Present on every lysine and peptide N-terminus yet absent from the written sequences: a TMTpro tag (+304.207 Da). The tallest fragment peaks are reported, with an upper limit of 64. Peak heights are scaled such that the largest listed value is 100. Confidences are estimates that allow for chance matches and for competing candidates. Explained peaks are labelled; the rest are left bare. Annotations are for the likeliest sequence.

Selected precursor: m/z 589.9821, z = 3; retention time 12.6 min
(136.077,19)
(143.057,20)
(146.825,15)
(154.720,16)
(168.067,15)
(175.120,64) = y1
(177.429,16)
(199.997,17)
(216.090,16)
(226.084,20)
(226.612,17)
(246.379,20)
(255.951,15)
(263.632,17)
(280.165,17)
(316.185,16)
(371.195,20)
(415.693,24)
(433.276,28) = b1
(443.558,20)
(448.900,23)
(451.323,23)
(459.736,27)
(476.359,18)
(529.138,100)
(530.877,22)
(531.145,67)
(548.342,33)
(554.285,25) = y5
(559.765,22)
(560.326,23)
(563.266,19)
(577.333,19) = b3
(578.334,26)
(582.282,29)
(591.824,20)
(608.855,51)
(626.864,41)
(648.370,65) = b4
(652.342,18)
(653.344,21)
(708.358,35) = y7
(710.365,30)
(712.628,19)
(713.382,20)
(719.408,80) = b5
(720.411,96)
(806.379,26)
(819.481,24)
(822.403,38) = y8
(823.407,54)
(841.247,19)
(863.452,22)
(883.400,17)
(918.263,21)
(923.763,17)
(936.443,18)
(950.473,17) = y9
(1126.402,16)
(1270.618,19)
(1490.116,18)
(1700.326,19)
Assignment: QGSAAVQNGPAGHNR [99%]
Mods: only the fixed ones; Monoisotopic mass: 1766.9097 Da; Mass error: +8.4 ppm; Bond coverage: 9 of 14; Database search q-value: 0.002; Protein's organism: Mus musculus; Order taken from the database: G2-S3, G9-P10, A11-N14

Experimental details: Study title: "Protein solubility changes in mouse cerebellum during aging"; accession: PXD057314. organism=Mus musculus. Protein digestion was performed with trypsin. Note that the data were acquired on Orbitrap Exploris 480 with HCD fragmentation.